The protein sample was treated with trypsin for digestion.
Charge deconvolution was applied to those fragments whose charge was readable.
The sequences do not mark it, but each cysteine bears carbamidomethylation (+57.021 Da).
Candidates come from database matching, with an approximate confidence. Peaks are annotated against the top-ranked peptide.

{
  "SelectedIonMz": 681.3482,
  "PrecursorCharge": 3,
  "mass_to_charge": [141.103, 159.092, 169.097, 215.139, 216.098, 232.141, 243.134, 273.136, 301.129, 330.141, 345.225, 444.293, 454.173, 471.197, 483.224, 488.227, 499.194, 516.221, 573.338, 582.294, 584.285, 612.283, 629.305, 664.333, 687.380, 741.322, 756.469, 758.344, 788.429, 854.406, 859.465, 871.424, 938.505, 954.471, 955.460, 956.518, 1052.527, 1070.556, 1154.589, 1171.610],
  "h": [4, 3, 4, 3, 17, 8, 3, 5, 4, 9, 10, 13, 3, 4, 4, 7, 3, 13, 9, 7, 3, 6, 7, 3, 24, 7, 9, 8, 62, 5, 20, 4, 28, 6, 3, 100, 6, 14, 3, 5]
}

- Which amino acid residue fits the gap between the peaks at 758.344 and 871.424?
  The match is leucine or isoleucine (L/I): gap 113.080, residue mass 113.084.

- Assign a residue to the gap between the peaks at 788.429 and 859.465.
  Between the peaks lies a gap of 71.036, matching alanine (A), for which the residue mass is 71.037.

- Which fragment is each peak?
  int. PA-28 (141.103), Imm-W (159.092), int. PA (169.097), int. LT (215.139), b2 (216.098), y2 (232.141), int. IE (243.134), int. NW-28 (273.136), int. NW (301.129), b3 (330.141), y3 (345.225), y4 (444.293), a4 (488.227), b4-17 (499.194), b4 (516.221), y5 (573.338), b5-17 (612.283), b5 (629.305), y6 (687.380), b6-17 (741.322), b6 (758.344), y7 (788.429), b7-17 (854.406), y8 (859.465), b7 (871.424), y9-18 (938.505), b8-18 (954.471), b8-17 (955.460), y9 (956.518), y10 (1070.556), y11-17 (1154.589), y11 (1171.610)

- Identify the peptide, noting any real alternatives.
  - TNNWIELTNPATNEVIGR | 99%

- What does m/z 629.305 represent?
  At m/z 629.305: b5, corresponding to the first 5 residues (TNNWI), charge 1+.

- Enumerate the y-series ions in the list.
  y2, y3, y4, y5, y6, y7, y8, y9, y10 and y11.

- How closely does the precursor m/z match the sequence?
  We calculate m/z 681.3482, so the error is 0.0 ppm.